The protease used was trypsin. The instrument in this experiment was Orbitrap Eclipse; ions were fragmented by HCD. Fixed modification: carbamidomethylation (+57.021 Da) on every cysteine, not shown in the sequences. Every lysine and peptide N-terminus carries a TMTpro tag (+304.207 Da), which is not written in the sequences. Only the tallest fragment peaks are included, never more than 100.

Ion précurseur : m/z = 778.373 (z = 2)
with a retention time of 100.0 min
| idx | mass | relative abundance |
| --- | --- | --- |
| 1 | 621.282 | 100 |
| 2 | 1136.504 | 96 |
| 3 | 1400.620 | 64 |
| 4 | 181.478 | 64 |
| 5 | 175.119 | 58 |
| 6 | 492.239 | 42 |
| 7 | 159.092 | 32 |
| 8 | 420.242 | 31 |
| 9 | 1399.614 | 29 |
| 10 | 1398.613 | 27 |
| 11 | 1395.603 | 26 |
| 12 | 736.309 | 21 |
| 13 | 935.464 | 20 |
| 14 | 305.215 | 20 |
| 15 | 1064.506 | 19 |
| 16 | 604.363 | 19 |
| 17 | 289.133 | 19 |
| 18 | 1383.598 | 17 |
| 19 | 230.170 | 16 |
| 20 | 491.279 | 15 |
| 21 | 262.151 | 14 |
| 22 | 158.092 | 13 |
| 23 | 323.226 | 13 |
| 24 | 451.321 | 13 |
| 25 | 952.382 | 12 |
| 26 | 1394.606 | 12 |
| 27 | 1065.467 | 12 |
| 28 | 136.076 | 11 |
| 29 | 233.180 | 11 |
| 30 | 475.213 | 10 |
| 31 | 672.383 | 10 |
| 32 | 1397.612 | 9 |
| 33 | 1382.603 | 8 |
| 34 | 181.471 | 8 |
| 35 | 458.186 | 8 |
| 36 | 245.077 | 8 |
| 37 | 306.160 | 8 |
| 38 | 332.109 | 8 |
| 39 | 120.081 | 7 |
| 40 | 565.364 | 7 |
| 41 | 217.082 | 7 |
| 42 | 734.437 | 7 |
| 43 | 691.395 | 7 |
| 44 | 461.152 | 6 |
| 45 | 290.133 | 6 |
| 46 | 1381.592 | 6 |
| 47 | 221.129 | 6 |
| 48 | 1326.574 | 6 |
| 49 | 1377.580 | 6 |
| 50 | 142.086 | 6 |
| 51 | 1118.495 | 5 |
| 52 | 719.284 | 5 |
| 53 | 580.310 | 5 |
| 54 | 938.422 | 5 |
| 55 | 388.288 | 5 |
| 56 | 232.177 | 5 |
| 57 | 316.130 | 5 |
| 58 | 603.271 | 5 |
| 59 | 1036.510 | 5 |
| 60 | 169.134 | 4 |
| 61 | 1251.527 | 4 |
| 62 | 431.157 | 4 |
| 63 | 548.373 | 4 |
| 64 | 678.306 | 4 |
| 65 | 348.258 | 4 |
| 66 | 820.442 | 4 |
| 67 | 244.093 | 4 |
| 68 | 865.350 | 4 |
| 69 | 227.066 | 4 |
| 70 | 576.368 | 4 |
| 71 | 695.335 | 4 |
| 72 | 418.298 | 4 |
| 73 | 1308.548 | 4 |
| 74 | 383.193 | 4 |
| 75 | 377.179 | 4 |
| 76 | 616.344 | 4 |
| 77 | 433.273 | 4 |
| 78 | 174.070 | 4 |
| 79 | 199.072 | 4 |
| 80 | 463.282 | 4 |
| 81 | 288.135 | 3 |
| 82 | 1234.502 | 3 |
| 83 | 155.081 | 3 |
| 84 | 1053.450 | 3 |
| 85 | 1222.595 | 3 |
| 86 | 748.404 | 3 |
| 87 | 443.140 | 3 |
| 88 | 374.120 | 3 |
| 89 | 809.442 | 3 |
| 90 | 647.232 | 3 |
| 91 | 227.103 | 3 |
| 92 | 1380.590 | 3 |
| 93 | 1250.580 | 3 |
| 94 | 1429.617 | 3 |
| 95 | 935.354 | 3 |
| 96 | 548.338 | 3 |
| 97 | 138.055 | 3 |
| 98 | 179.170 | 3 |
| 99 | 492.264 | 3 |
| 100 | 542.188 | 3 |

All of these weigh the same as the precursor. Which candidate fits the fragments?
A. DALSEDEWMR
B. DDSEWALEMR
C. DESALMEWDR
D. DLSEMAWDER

DALSEDEWMR, option A.

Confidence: 0.99
Peak assignments: 175.119 y1; 306.160 y2; 492.239 y3; 621.282 y4; 736.309 y5; 865.350 y6; 952.382 y7; 1065.467 y8; 1136.504 y9; 420.242 b1; 491.279 b2; 604.363 b3; 691.395 b4; 820.442 b5; 935.464 b6; 1064.506 b7; 1250.580 b8; 158.092 y1-NH3; 289.133 y2-NH3; 475.213 y3-NH3; 603.271 y4-H2O; 719.284 y5-NH3; 935.354 y7-NH3; 1118.495 y9-H2O; 463.282 a2; 576.368 a3; 1036.510 a7; 1222.595 a8; 199.072 SE-H2O internal; 217.082 SE internal; 227.066 ED-H2O internal; 245.077 ED internal; 288.135 EW-CO internal; 316.130 EW internal; 332.109 SED internal; 374.120 EDE internal; 431.157 DEW internal; 461.152 SEDE internal; 159.092 W immonium; 305.215 whole tag